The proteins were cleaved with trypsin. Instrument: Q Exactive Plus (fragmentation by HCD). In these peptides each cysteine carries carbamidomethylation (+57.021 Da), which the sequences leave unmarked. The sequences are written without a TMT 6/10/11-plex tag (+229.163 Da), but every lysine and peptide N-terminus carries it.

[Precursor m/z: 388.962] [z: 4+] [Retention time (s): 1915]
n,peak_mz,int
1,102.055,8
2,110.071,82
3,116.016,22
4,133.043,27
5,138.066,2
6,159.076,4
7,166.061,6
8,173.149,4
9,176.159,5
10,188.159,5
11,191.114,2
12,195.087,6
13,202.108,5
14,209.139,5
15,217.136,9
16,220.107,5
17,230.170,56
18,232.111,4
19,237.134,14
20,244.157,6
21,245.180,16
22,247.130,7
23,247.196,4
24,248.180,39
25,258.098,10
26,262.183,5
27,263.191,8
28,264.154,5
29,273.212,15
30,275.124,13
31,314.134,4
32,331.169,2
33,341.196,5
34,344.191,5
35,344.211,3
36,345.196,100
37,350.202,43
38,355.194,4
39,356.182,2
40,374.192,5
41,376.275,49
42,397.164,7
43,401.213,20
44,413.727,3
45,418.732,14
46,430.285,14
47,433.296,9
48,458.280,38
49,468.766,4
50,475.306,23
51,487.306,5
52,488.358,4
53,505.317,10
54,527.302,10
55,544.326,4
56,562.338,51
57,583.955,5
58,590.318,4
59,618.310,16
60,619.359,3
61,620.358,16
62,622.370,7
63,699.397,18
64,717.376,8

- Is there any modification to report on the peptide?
  None to report.

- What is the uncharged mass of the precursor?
  That works out to 1551.819 Da: (m/z − 1.00728) × 4.

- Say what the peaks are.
  y1 at 376.275 | y2 at 505.317 | y3 at 562.338 | y4 at 699.397 | y4²⁺ at 350.202 | y5²⁺ at 418.732 | b1 at 345.196 | b2 at 458.280 | b3 at 618.310 | b4 at 717.376 | b6³⁺ at 331.169 | y2-H2O at 487.306 | y2-H2O²⁺ at 244.157 | y3-H2O at 544.326 | y4-H2O²⁺ at 341.196 | a2 at 430.285 | a3 at 590.318 | int HG at 195.087 | int VH-CO at 209.139 | int VH at 237.134 | int HH-CO at 247.130 | int HH at 275.124 | int VHH at 374.192 | int CVH at 397.164 | E immonium at 102.055 | H immonium at 110.071 | C(cam) immonium at 133.043 | whole tag at 230.170

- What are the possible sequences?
  DLCVHHGEK
Match confidence: 99%

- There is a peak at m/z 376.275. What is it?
  The signal at m/z 376.275 is annotated y1: the last residue (K), charge 1+.

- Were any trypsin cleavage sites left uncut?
  Zero.

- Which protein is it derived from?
  E3 ubiquitin-protein ligase TRIM34A (Trim34a, Q99PP6), residues 94 to 102 (other genes whose proteins hold it: 1).